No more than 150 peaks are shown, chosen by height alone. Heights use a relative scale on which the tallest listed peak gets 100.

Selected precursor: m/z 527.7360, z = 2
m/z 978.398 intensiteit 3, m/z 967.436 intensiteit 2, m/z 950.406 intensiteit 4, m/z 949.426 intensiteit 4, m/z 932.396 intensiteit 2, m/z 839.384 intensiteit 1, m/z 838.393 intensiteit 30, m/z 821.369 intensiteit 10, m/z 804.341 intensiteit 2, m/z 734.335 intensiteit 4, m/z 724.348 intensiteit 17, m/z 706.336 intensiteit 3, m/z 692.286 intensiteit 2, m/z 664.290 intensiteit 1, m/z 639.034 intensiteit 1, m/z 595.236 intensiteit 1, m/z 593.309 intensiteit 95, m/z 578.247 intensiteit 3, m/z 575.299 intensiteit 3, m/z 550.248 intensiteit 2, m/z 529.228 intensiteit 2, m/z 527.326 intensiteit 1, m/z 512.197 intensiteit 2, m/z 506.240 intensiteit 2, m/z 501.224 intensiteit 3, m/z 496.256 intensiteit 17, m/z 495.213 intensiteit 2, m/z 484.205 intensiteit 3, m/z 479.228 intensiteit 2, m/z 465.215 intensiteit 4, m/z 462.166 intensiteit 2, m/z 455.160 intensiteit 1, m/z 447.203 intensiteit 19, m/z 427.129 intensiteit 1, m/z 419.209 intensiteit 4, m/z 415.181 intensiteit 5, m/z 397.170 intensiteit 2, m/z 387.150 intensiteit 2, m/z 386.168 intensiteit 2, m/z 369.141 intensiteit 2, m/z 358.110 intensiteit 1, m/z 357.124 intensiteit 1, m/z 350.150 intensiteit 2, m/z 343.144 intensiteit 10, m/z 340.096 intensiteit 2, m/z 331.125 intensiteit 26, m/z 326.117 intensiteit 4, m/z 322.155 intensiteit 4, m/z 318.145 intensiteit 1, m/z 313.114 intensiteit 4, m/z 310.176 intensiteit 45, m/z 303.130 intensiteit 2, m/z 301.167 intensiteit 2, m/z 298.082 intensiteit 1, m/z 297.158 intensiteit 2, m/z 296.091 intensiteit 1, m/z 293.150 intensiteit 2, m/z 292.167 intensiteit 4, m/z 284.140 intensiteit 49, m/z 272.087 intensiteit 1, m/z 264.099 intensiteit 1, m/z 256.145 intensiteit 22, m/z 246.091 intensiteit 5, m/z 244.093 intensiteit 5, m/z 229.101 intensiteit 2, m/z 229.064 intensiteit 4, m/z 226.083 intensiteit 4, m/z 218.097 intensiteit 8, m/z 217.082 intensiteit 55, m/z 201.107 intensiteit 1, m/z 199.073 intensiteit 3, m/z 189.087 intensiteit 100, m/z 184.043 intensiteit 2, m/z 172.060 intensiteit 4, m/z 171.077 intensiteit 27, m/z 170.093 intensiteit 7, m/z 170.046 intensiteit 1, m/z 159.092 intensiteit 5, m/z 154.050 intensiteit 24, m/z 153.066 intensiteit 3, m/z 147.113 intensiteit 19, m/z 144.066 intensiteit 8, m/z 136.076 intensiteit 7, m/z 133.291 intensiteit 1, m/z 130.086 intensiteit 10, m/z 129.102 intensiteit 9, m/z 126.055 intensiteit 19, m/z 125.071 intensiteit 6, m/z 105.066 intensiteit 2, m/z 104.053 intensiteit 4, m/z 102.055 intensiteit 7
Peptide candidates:
1) SENMPWYK, almost certain, 99%
Mods: none | Formula: C48H67N11O14S | Mass error: -1.4 ppm | Matched intensity: 78% | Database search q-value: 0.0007 | Neutral mass: 1053.457 Da | Order taken from the database: none
Marked peaks: a2 at 189.087 | y4 at 593.309 | b2 at 217.082 | internal PW at 284.140 | y2 at 310.176 | y6 at 838.393 | b3 at 331.125 | internal PW-CO at 256.145 | internal PWY at 447.203 | y1 at 147.113 | y3 at 496.256 | y5 at 724.348 | y6-NH3 at 821.369 | y1-NH3 at 130.086 | internal NMP at 343.144 | y1-H2O at 129.102 | internal NM-CO at 218.097 | Y immonium at 136.076 | E immonium at 102.055 | internal EN at 244.093 | internal NM at 246.091 | internal MPW at 415.181 | W immonium at 159.092 | internal WY-CO at 322.155 | y2-H2O at 292.167 | y7-NH3 at 950.406 | y7-H2O at 949.426 | b3-H2O at 313.114 | M immonium at 104.053 | internal EN-H2O at 226.083 | b2-H2O at 199.073 | y4-H2O at 575.299 | internal MPWY at 578.247 | internal WY at 350.150 | y4^2 at 297.158 | a3 at 303.130 | y7 at 967.436 | y3-NH3 at 479.228 | y2-NH3 at 293.150 | internal MP at 229.101 | b4 at 462.166 | internal MP-CO at 201.107

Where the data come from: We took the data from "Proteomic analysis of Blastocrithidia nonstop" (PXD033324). Cell pellets lysed in SDT buffer, FASP digestion with trypsin; nanoLC on C18 (100 min gradient) coupled to an Orbitrap Elite, data-dependent top 10 HCD MS/MS. The sample: organism: Blastocrithidia nonstop; strain: p57; material: cells; extract: tryptic peptides (FASP). Peptides were produced with trypsin as the protease. The mass spectrometer used was LTQ Orbitrap Elite, with HCD as the fragmentation method.